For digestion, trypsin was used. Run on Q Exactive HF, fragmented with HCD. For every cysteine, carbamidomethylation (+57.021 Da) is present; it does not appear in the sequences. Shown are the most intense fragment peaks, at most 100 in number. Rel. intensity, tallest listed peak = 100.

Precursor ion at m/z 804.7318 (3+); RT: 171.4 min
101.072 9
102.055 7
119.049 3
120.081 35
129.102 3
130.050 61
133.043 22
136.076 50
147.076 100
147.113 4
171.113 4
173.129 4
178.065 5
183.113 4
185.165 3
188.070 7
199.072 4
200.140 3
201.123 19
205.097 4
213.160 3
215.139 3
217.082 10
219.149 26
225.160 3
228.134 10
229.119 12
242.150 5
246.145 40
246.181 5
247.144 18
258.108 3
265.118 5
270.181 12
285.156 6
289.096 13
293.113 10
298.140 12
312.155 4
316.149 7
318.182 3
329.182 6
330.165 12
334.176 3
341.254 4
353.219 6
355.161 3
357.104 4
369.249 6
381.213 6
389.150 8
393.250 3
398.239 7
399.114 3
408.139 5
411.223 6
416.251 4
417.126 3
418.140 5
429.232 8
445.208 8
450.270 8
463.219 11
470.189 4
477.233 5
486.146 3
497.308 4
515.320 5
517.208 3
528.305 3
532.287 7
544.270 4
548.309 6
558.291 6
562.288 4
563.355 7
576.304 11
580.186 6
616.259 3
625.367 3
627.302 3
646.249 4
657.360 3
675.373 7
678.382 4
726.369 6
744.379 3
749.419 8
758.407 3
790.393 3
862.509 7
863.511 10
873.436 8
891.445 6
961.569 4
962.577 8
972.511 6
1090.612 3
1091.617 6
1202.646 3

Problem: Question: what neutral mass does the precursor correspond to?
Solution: 2411.174 Da. Working: subtract the proton mass 1.00728 from the m/z, then multiply by 3.

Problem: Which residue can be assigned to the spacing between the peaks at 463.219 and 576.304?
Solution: The gap comes to 113.085. The residue that fits is leucine or isoleucine (L/I), residue mass 113.084.

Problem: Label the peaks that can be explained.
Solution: 147.08 = y1, 246.15 = y2, 416.25 = y4, 515.32 = y5, 247.14 = b2, 334.18 = b3, 463.22 = b4, 576.30 = b5, 675.37 = b6, 790.39 = b7, 891.45 = b8, 130.05 = y1-NH3, 228.13 = y2-H2O, 229.12 = y2-NH3, 398.24 = y4-H2O, 445.21 = b4-H2O, 558.29 = b5-H2O, 657.36 = b6-H2O, 873.44 = b8-H2O, 972.51 = b9-H2O, 219.15 = a2, 548.31 = a5, 171.11 = int. GL, 173.13 = int. TV-CO, 183.11 = int. TV-H2O, 185.17 = int. IV-CO, 199.07 = int. SE-H2O, 201.12 = int. TV, 213.16 = int. IV, 217.08 = int. SE, 242.15 = int. IQ, 265.12 = int. YE-CO, 270.18 = int. VGL, 285.16 = int. QVG, 293.11 = int. YE, 298.14 = int. VSE-H2O, 312.16 = int. SEI-H2O, 316.15 = int. VSE, 329.18 = int. SIQ, 330.17 = int. SEI, 369.25 = int. VGLV, 408.14 = int. YED, 417.13 = int. EDGD, 429.23 = int. VSEI, 101.07 = immonium Q, 102.06 = immonium E, 120.08 = immonium F, 136.08 = immonium Y

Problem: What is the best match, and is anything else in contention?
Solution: FVSEIVDTVYEDGDSIQVGLVQ - almost certain, 99%

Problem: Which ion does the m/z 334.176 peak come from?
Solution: m/z 334.176, ion b3, the first 3 residues (FVS), charge 1+.